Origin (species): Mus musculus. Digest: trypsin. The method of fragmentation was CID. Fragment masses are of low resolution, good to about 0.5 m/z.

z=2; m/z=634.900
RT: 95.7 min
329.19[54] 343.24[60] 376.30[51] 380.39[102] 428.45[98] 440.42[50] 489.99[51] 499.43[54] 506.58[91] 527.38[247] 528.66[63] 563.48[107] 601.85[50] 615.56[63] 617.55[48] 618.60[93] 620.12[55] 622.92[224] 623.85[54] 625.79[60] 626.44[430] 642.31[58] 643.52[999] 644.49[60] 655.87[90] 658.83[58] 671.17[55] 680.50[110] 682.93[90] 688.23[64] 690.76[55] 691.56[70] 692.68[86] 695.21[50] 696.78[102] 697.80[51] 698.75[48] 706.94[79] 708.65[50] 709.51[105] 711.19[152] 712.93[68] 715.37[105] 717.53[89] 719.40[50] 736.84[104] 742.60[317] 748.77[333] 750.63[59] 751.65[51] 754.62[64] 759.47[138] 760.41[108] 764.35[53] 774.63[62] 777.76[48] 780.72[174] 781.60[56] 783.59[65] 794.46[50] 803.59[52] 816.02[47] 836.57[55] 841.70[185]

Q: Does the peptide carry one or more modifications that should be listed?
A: Yes. Modification list: a TMT 6/10/11-plex tag on K10.

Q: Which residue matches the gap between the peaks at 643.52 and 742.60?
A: They sit 99.08 apart, and that matches valine (V) (residue mass 99.07).

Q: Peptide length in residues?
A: The peptide has 10 residues.

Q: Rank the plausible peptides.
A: WAAVVVPLGK(+229.16) 0.99

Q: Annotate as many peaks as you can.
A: b3 at 329.19 | y1 at 376.30 | b4 at 428.45 | a5 at 499.43 | y8²⁺ at 506.58 | b5 at 527.38 | y4 at 643.52 | y4 M+1 at 644.49 | y5 at 742.60 | b8 at 836.57 | y6 at 841.70